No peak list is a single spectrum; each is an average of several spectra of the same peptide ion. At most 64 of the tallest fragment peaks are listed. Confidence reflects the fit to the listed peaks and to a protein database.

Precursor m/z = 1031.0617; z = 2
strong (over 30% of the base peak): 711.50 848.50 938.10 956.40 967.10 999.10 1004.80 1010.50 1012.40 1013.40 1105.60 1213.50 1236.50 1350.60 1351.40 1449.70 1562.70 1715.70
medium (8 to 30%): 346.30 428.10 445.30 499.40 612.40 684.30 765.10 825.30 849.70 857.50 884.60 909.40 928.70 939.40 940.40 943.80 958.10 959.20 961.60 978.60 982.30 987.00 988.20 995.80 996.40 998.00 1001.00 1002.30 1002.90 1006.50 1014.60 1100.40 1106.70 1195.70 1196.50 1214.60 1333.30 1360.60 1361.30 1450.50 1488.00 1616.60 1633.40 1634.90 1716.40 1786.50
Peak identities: y3 at 346.30; y4 at 445.30; y7 at 848.50; y8 at 961.60; y10 at 1105.60; y11 at 1236.50; y12 at 1350.60; y13 at 1449.70; y14 at 1562.70; y17++ at 938.10; b4 at 428.10; b5 at 499.40; b6 at 612.40; b7 at 711.50; b8 at 825.30; b9 at 956.40; b10 at 1013.40; b11 at 1100.40; b12 at 1213.50; b13 at 1360.60; b15 at 1616.60; b16 at 1715.70; b18++ at 958.10; y6-NH3 at 684.30; b9-NH3 at 939.40; b10-NH3 at 996.40; b9-NH3 isotope at 940.40; b10 isotope at 1014.60; y10 isotope at 1106.70; b12 isotope at 1214.60; y12 isotope at 1351.40; y13 isotope at 1450.50
Possible peptides:
- ADKIAIVNMGSLFQQVAQK 99%
Elemental formula: C91H153N25O27S | Monoisotopic mass: 2060.1088 Da | Explained intensity: 61% | Source protein: Chaperone protein Skp (skp, P0AEU7) | Taxon: Escherichia coli | Order not shown by the fragments: A1-D2, K3-I4, A17-Q18

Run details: The sample comes from Escherichia coli. The experiment used CID for fragmentation. MS2 resolution: low (0.5 m/z tolerance).